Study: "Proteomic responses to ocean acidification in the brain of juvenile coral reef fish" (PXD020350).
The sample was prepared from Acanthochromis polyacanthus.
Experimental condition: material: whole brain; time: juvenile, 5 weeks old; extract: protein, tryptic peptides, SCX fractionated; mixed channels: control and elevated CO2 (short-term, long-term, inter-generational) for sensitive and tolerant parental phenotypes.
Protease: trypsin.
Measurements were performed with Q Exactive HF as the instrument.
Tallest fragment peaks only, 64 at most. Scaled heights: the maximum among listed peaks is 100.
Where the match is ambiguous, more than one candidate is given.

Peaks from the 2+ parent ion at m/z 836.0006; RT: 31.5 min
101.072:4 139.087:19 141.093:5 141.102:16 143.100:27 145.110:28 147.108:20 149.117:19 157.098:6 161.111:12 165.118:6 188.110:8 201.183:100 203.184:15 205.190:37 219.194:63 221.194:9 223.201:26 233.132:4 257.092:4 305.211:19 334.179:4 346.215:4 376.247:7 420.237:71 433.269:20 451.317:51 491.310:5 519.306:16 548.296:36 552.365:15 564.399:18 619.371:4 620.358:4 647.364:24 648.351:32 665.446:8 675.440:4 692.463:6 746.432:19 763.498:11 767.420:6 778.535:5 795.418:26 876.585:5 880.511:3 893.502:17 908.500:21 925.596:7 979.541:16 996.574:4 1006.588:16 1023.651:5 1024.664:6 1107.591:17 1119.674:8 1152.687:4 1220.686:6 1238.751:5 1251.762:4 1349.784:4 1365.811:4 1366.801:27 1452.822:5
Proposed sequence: [iTRAQ8plex]-DVEFLAQLK[iTRAQ8plex] [0.99]
PTMs: an iTRAQ 8-plex tag on the N-terminus and an iTRAQ 8-plex tag on K9
Formula: C63[13C]14H127N17[15N]2O21
Mass error: +0.1 ppm
Matched intensity: 35%
Cleavages seen: 8 of 8
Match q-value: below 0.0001
Order not shown by the fragments: none
Labelled peaks: 451.317 -> y1 +K[iTRAQ8plex], 564.399 -> y2 +L, 692.463 -> y3 +Q, 763.498 -> y4 +A, 876.585 -> y5 +L, 1023.651 -> y6 +F, 1152.687 -> y7 +E, 1251.762 -> y8 +V, 420.237 -> b1 +[iTRAQ8plex]-D, 519.306 -> b2 +V, 648.351 -> b3 +E, 795.418 -> b4 +F, 908.500 -> b5 +L, 979.541 -> b6 +A, 1107.591 -> b7 +Q, 1220.686 -> b8 +L, 675.440 -> y3-NH3, 491.310 -> a2, 620.358 -> a3, 767.420 -> a4, 880.511 -> a5, 101.072 -> immonium Q, 305.211 -> whole tag
Probable second peptide in the scan: [iTRAQ8plex]-QDVVFLITK[iTRAQ8plex] [z=2] - 548.296 -> b2, 552.365 -> y2, 647.364 -> b3, 665.446 -> y3, 746.432 -> b4, 778.535 -> y4, 893.502 -> b5, 925.596 -> y5, 1006.588 -> b6, 1024.664 -> y6, 1119.674 -> b7